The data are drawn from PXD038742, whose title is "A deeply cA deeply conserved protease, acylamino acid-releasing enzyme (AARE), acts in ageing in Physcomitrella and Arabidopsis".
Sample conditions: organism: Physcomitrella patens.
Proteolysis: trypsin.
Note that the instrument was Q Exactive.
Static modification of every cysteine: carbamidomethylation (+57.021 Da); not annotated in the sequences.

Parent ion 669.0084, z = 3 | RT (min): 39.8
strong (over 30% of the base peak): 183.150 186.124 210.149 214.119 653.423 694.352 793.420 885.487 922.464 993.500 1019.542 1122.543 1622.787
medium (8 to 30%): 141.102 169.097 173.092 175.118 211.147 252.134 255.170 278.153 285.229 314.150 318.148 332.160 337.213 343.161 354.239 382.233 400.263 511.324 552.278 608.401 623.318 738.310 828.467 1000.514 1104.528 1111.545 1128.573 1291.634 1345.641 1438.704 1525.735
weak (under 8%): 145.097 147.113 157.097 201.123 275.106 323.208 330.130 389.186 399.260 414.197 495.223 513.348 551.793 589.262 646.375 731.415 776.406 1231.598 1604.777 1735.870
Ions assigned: y1 147.113; y2 278.153; y6 731.415; y7 828.467; y8 885.487; y9 1000.514; y10 1128.573; y11 1291.634; y12 1438.704; y13 1525.735; y14 1622.787; y15 1735.870; b2 173.092; y3-H2O 389.186; y10-NH3 1111.545; y14-H2O 1604.777; b3-H2O 252.134; a2 145.097; PSF-H2O internal 314.150; PPK internal 323.208; PSF internal 332.160; PSFY internal 495.223; PSFYQD internal 738.310
Candidate: ATPLPSFYQDGPPKVEMK
P(correct): 99%
Modifications: none; Bonds covered: 13 of 17; Protein: TPX2 C-terminal domain-containing protein (PHYPA_027792, A0A2K1IIK0); Position in protein: 283-300